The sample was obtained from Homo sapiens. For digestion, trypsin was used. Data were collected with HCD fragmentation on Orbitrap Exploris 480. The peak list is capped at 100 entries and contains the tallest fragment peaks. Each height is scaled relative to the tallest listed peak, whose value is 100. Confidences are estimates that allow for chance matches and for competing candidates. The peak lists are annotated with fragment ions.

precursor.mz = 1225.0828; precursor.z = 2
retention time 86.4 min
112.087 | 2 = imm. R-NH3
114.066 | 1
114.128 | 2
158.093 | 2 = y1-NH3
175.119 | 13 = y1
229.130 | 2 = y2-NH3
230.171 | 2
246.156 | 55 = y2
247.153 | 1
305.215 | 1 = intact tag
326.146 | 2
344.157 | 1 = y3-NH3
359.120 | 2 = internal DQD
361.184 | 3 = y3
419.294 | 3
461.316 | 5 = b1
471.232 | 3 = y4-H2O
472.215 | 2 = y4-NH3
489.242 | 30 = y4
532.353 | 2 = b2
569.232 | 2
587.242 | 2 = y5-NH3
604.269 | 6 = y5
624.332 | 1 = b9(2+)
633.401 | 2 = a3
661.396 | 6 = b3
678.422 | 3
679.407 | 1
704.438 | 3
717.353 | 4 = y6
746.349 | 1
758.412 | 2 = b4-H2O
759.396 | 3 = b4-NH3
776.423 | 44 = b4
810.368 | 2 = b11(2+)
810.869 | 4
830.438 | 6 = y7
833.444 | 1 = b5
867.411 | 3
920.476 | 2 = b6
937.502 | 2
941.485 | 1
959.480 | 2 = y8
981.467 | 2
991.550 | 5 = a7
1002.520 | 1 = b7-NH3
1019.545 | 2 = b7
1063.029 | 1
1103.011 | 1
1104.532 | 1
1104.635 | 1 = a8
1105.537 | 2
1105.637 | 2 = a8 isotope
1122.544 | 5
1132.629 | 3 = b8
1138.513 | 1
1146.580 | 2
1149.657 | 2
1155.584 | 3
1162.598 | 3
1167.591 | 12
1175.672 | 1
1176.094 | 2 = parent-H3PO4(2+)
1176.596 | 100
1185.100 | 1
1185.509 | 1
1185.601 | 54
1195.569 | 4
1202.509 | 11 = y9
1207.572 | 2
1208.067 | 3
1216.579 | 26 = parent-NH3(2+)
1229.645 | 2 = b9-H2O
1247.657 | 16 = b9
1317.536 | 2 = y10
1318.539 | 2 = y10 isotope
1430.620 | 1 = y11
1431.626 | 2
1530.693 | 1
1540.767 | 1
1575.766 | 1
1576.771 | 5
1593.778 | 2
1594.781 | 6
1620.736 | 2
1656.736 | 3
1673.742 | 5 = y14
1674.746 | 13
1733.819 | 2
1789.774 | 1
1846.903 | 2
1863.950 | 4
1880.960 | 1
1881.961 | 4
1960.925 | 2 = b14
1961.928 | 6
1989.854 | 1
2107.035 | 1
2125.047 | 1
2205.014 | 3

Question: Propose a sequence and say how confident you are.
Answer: [TMTpro]-RAEDGSVIDY[Phospho]ELIDQDAR 0.99

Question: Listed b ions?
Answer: b1, b2, b3, b4, b5, b6, b7, b8, b9, b11 and b14.

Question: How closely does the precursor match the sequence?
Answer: The m/z should be 1225.0820 in theory, so the error is +0.7 ppm.

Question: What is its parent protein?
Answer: Annexin A2 (ANXA2, P07355), residues 179 to 196.

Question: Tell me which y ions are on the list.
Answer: y1, y2, y3, y4, y5, y6, y7, y8, y9, y10, y11 and y14.